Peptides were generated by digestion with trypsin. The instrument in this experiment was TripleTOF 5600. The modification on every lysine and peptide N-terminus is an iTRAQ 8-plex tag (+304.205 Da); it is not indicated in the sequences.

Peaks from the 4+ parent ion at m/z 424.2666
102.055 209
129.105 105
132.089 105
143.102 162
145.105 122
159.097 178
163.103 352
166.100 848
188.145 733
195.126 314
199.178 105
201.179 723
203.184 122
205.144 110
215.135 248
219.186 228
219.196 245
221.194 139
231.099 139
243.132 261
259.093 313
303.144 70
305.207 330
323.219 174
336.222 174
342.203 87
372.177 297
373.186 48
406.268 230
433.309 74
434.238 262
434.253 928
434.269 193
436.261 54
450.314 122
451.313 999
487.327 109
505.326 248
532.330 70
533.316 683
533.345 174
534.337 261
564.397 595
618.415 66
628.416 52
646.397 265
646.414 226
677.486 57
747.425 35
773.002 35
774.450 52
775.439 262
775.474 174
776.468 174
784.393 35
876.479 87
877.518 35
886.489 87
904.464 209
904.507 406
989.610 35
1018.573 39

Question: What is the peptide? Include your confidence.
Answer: EVLEELIIK
Reliability: 99%

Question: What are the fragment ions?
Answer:
102.055 immonium E
406.268 a1
434.253 b1
451.313 y1
505.326 a2
533.316 b2
564.397 y2
618.415 a3
646.414 b3
677.486 y3
775.439 b4
886.489 b5-H2O
904.507 b5

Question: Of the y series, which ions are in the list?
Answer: y1, y2 and y3.

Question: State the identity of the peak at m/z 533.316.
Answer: It is b2 at m/z 533.316: the first 2 residues (EV), charge 1+.

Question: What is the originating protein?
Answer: Uncharacterized protein (TEU_10325, A0A097QW32), residues 70 to 78.